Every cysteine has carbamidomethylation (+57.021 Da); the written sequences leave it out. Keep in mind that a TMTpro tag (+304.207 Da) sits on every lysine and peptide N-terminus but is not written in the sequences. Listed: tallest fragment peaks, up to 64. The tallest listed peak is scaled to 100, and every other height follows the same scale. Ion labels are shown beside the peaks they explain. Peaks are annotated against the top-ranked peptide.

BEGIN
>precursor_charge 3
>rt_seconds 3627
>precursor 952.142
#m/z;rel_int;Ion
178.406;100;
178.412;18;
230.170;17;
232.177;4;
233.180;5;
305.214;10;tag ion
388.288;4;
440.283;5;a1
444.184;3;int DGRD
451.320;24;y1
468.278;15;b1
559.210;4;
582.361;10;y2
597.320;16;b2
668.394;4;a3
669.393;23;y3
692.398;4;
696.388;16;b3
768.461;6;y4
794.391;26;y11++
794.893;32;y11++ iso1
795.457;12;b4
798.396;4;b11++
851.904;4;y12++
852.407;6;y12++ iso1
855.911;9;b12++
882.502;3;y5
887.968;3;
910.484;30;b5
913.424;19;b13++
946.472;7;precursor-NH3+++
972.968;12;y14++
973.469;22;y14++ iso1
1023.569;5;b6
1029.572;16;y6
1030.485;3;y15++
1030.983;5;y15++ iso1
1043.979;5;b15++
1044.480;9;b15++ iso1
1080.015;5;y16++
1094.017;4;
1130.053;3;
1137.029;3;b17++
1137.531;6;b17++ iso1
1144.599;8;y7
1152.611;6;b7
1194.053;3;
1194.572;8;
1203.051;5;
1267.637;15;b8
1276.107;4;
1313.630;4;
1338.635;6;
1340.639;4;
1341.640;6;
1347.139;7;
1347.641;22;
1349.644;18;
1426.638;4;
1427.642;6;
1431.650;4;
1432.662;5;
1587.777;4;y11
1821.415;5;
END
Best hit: YEVVDIEDGRDDDFNVSMK
Conf.: confident
Could also be: none
Share of listed intensity explained: 60%; From protein: Rho guanine nucleotide exchange factor 9 (ARHGEF9, O43307); Observed mass: 2853.404 Da

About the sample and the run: Species of origin: Homo sapiens. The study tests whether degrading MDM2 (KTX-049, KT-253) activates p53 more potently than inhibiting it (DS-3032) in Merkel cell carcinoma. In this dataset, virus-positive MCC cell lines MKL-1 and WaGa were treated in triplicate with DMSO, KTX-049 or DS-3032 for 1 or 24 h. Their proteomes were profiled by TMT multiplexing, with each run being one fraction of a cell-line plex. Peptides were generated by digestion with trypsin. Fragmentation: HCD; instrument: Orbitrap Fusion Lumos.